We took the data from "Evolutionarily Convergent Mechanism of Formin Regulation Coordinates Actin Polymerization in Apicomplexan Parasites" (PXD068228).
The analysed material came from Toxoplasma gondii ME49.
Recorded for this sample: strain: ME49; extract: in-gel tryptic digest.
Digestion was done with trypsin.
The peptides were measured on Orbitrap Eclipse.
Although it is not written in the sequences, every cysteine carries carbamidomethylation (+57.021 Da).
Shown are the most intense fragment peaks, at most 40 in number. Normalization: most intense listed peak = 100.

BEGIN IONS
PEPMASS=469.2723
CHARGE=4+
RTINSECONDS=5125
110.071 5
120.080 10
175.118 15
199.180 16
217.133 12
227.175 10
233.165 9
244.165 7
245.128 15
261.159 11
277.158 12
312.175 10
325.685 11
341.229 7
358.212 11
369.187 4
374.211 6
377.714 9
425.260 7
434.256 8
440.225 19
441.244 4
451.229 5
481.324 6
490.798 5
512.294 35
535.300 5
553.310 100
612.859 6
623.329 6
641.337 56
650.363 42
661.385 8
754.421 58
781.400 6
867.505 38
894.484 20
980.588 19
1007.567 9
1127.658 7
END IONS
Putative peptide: LARPDPPFLLLESLHR [very strong, 99%]
Modifications: none
Molecular formula: C87H140N24O22
Precursor neutral mass: 1873.060 Da
Residues the ladder does not order: L1-R3, P4-D5
Explained peaks:
110.071,immonium H
120.080,immonium F
175.118,y1
199.180,int(LL-CO)
217.133,int(PF-CO)
227.175,int(LL)
233.165,int(FL-CO)
245.128,int(PF)
261.159,int(FL)
277.158,b5²⁺
312.175,y2
325.685,b6²⁺
341.229,b3
358.212,int(PFL)
369.187,int(RPD)
374.211,b7²⁺
377.714,y6²⁺
425.260,y3
434.256,y7²⁺
440.225,int(ARPD)
490.798,y8²⁺
512.294,y4
535.300,b5-H2O
553.310,b5
612.859,y10²⁺
623.329,y5-H2O
641.337,y5
650.363,b6
661.385,y11²⁺
754.421,y6
867.505,y7
894.484,b8
980.588,y8
1007.567,b9
1127.658,y9